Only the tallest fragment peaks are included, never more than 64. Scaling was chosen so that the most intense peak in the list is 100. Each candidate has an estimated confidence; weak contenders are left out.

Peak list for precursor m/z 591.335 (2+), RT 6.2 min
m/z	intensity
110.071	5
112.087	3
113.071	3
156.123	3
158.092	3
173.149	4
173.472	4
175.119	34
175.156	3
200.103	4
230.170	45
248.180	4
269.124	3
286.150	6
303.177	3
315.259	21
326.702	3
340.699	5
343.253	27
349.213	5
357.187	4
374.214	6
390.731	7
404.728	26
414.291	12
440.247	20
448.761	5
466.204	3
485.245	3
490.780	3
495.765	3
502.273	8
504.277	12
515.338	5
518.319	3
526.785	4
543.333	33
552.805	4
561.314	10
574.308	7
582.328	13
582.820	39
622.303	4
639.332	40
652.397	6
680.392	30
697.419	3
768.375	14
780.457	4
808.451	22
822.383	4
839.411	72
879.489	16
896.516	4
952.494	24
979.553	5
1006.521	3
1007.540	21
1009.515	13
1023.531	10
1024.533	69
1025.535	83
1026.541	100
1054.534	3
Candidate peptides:
1) [TMT6plex]-IAEHQAQR, probability 99%
Chemical formula: C47[13C]4H85N16[15N]O15; Calculated monoisotopic mass: 1180.6516 Da; Explained intensity: 60%; Bond coverage: 7 of 7; Protein: Eukaryotic translation initiation factor 3 subunit J (HCR1, G0S3T4); Position in protein: 85-92; Residues the ladder does not order: none
Peak annotations:
110.071	5	immonium H
112.087	3	immonium R-NH3
113.071	3	unknown
156.123	3	unknown
158.092	3	y1-NH3
173.149	4	unknown
173.472	4	unknown
175.119	34	y1
175.156	3	unknown
200.103	4	internal QA
230.170	45	cleaved tag
248.180	4	unknown
269.124	3	unknown
286.150	6	y2-NH3
303.177	3	y2
315.259	21	a1
326.702	3	unknown
340.699	5	b4 2+
343.253	27	b1
349.213	5	unknown
357.187	4	y3-NH3
374.214	6	y3
390.731	7	unknown
404.728	26	b5 2+
414.291	12	b2
440.247	20	b6 2+
448.761	5	unknown
466.204	3	internal AEHQ
485.245	3	y4-NH3
490.780	3	unknown
495.765	3	b7-NH3 2+
502.273	8	y4
504.277	12	b7 2+
515.338	5	a3
518.319	3	unknown
526.785	4	unknown
543.333	33	b3
552.805	4	unknown
561.314	10	unknown
574.308	7	unknown
582.328	13	precursor-H2O 2+
582.820	39	precursor-NH3 2+
622.303	4	y5-NH3
639.332	40	y5
652.397	6	a4
680.392	30	b4
697.419	3	unknown
768.375	14	y6
780.457	4	a5
808.451	22	b5
822.383	4	y7-NH3
839.411	72	y7
879.489	16	b6
896.516	4	unknown
952.494	24	unknown
979.553	5	a7
1006.521	3	unknown
1007.540	21	b7
1009.515	13	unknown
1023.531	10	unknown
1024.533	69	unknown
1025.535	83	unknown
1026.541	100	unknown
1054.534	3	unknown

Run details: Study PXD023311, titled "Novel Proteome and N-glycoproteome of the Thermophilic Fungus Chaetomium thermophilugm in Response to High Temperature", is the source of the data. The sample was sourced from Thermochaetoides thermophila. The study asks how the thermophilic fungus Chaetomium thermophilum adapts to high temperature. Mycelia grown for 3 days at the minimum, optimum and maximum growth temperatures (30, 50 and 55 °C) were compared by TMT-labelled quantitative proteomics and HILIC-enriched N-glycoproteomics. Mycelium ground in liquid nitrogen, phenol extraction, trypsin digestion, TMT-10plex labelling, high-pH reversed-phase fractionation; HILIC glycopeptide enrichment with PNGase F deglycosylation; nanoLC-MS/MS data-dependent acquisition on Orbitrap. The sample was digested using trypsin. Spectra from Q Exactive Plus, fragmentation method HCD.